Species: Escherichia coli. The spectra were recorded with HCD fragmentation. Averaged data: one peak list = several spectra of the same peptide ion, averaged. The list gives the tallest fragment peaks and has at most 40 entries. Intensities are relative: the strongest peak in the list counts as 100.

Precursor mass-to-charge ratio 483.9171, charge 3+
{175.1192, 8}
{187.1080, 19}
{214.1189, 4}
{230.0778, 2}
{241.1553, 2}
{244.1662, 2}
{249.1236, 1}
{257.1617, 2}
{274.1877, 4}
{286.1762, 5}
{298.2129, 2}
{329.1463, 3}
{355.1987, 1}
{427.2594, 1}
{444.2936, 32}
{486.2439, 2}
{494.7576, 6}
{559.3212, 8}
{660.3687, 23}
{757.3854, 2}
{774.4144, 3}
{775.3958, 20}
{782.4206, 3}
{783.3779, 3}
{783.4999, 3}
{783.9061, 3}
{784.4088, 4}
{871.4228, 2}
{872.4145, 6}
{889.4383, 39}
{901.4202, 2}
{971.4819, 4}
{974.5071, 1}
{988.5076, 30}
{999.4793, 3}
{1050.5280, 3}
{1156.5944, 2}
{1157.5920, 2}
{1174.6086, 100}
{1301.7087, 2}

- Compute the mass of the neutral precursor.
  It comes to 1448.729 Da, via (m/z − 1.00728) × 3.

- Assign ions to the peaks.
  175.1192: y1 | 274.1877: y2 | 444.2936: y4 | 559.3212: y5 | 660.3687: y6 | 775.3958: y7 | 889.4383: y8 | 988.5076: y9 | 494.7576: y9++ | 1174.6086: y11 | 257.1617: y2-NH3 | 757.3854: y7-H2O | 871.4228: y8-H2O | 872.4145: y8-NH3 | 971.4819: y9-NH3 | 486.2439: y9-NH3++ | 1156.5944: y11-H2O | 1157.5920: y11-NH3 | 999.4793: b10-CH4SO | 187.1080: internal-SV | 214.1189: internal-VN | 230.0778: internal-ND | 286.1762: internal-SVV | 329.1463: internal-VND

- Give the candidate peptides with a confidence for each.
  M[Oxidation]KSVVNDTDGIVR
Posterior probability: 0.99

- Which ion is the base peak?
  That's y11 at m/z 1174.6086, in other words the last 11 residues (SVVNDTDGIVR), charge 1+.

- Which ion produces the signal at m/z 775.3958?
  The peak at m/z 775.3958 belongs to y7, i.e. the last 7 residues (DTDGIVR), charge 1+.

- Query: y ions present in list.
  y1, y2, y4, y5, y6, y7, y8, y9 and y11.

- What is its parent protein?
  Galactitol 1-phosphate 5-dehydrogenase (gatD, P0A9S3), residues 1 to 13.